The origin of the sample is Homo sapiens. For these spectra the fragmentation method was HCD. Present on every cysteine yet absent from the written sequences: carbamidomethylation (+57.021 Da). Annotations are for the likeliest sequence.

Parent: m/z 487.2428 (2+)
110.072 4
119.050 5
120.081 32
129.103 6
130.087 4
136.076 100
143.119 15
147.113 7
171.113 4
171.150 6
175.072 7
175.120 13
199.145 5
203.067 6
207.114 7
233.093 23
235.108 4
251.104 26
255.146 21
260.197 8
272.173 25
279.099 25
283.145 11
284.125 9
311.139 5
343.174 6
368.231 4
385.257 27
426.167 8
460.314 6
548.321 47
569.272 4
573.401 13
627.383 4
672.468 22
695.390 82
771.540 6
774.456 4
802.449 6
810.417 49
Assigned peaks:
175.12	y1
272.17	y2
385.26	y3
548.32	y4
695.39	y5
810.42	y6
279.10	b2
426.17	b3
255.15	y2-NH3
368.23	y3-NH3
251.10	a2
283.15	int. FY-CO
311.14	int. FY
120.08	imm(F)
136.08	imm(Y)
Proposed peptide: YDFYLPR, 0.99
Modifications: none; Formula: C48H64N10O12; Mass error: +0.5 ppm; Intensity explained: 71%; Bonds covered: 6 of 6; Source protein: Kelch domain-containing protein 2 (KLHDC2, Q9Y2U9); Position in protein: 59-65; Protein's organism: Homo sapiens; Measured neutral mass: 972.471 Da